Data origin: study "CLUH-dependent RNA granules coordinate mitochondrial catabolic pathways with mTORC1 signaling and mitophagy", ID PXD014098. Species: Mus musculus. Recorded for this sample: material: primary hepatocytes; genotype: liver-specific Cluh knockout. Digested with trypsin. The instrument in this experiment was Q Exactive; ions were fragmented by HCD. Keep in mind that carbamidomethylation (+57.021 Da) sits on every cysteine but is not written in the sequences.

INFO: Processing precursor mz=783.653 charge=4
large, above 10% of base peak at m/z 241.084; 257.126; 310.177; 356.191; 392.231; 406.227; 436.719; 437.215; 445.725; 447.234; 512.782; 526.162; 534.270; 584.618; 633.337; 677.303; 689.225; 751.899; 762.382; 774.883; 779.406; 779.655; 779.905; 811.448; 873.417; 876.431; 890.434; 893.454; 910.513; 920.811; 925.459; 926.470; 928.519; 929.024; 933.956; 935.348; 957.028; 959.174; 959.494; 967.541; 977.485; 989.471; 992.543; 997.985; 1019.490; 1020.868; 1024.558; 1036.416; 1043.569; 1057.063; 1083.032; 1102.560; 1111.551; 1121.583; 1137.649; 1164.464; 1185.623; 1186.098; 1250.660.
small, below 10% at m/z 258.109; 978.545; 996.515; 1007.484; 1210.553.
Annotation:
310.177 → y2 +YK
447.234 → y3 +H
534.270 → y4 +S
633.337 → y5 +V
762.382 → y6 +E
890.434 → y7 +Q
445.725 → y7 2+
1019.490 → y8 +E
933.956 → y16 2+
997.985 → y17 2+ +Q
1083.032 → y19 2+ +GL
1111.551 → y20 2+ +G
959.174 → y26 3+
1020.868 → y28 3+ +GQ
257.126 → b3 +AGQ
356.191 → b4 +V
811.448 → b8
406.227 → b8 2+
910.513 → b9 +V
967.541 → b10 +G
1024.558 → b11 +G
512.782 → b11 2+
1137.649 → b12 +L
928.519 → b18 2+
957.028 → b19 2+ +G
992.543 → b20 2+ +A
1057.063 → b21 2+ +E
1121.583 → b22 2+ +E
1185.623 → b23 2+ +Q
873.417 → y7-NH3
436.719 → y7-H2O 2+
437.215 → y7-NH3 2+
989.471 → y17-NH3 2+
1102.560 → y20-H2O 2+
779.406 → precursor-NH3 4+
258.109 → int(EQ)
779.655 → precursor-NH3 4+ isotope
779.905 → precursor-NH3 4+ 2nd isotope
929.024 → b18 2+ isotope
Candidate: AGQVVREAVGGLQTVRSFGAEEQEVSHYK, 99%
Theoretical neutral mass: 3130.5796 Da | Bonds covered: 19 of 28 | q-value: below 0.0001 | Source protein: Antigen peptide transporter 2 (Tap2, P36371)